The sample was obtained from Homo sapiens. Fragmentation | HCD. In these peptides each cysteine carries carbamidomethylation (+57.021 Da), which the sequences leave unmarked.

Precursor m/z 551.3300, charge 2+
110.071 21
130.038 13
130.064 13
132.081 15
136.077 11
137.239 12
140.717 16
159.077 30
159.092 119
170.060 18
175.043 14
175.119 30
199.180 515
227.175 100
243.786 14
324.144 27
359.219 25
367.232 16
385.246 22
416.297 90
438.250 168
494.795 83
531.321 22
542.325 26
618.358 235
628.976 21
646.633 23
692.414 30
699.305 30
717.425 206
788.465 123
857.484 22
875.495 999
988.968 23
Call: LISAVSDKLR 0.90
Mods: none | Calculated mass: 1100.6554 Da | Error: -9.0 ppm | Intensity explained: 87% | Bond coverage: 8 of 9 | From protein: Tumor susceptibility gene 101 protein (TSG101, Q99816) | Location: 230-239 | Order not shown by the fragments: K8-L9
Fragment ions: 875.495: y8, 199.180: a2, 618.358: y5, 717.425: y6, 438.250: y8++, 788.465: y7, 227.175: b2, 416.297: y3, 494.795: y9++, 159.077: int(SA), 175.119: y1, 542.325: precursor-H2O++, 359.219: y6++, 385.246: b4, 857.484: y8-H2O, 531.321: y4, 367.232: b4-H2O